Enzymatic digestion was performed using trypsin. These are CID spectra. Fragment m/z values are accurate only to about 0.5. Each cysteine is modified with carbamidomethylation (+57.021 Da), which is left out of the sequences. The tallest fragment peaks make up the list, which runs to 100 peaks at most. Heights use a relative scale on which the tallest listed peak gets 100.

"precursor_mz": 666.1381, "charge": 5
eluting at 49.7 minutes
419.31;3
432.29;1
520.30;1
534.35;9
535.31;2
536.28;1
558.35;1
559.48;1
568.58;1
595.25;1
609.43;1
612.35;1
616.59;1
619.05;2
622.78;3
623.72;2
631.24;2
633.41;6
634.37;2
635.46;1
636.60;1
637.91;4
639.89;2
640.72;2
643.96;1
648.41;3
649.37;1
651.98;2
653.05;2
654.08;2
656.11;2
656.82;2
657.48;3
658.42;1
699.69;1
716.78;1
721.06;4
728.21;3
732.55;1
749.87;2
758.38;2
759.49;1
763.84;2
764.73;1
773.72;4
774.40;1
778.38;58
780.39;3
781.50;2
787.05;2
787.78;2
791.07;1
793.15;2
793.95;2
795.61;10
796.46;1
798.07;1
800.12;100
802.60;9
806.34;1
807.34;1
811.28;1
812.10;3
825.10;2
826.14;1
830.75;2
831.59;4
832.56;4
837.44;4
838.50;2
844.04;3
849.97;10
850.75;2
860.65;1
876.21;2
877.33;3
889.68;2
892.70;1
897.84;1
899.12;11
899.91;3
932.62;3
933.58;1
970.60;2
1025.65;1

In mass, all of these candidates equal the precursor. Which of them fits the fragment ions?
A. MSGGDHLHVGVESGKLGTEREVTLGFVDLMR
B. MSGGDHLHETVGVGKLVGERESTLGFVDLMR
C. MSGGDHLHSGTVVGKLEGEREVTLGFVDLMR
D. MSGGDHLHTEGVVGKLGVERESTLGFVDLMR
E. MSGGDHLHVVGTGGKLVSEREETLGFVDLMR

C fits best. Counting the matched b and y ions gives 20 for A, 15 for B, 23 for C, 19 for D and 17 for E.

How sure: 0.99
Peak annotations:
899.12	b26+++
849.97	b25+++
534.35	y4
802.60	y22+++ or y14-H2O++
633.41	y5
837.44	y7
419.31	y3
535.31	y4 isotope
838.50	y7 isotope
876.21	y15++
634.37	y5 isotope